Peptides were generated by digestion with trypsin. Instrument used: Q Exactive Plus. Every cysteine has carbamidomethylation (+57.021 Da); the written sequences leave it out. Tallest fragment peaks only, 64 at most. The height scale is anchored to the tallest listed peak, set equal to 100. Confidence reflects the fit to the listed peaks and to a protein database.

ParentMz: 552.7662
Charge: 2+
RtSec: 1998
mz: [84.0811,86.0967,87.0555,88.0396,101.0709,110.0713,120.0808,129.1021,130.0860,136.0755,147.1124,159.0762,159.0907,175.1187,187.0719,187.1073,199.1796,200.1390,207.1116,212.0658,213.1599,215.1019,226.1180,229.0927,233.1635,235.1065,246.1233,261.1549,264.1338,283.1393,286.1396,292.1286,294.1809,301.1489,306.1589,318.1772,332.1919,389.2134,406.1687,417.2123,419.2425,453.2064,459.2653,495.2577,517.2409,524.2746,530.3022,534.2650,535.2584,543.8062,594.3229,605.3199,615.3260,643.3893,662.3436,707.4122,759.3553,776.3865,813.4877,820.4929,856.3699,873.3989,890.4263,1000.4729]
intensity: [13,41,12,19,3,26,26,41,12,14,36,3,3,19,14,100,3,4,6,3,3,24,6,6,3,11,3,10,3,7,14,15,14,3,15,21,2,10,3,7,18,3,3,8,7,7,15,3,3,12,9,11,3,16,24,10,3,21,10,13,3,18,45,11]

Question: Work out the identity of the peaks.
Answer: y1 +R = 175.1187 | y2 +M = 306.1589 | y3 +L = 419.2425 | y4 +W = 605.3199 | y5 +G = 662.3436 | y6 +N = 776.3865 | y7 +N = 890.4263 | b2 +DV = 215.1019 | y6-NH3 = 759.3553 | y7-NH3 = 873.3989 | a1 = 88.0396 | a2 = 187.1073 | a3 = 301.1489 | int. NN = 229.0927 | immonium L/I = 86.0967 | immonium N = 87.0555 | immonium W = 159.0907

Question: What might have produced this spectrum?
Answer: DVNNGWLMR, probability 99%
Looks chimeric with: DAVLLVYANK, 2+, precursor 553.32. Ions: y1 = 147.1124 | b2 = 187.0719 | y2 = 261.1549 | b3 = 286.1396 | y3 = 332.1919 | y4 = 495.2577 | y5 = 594.3229 | y6 = 707.4122 | y7 = 820.4929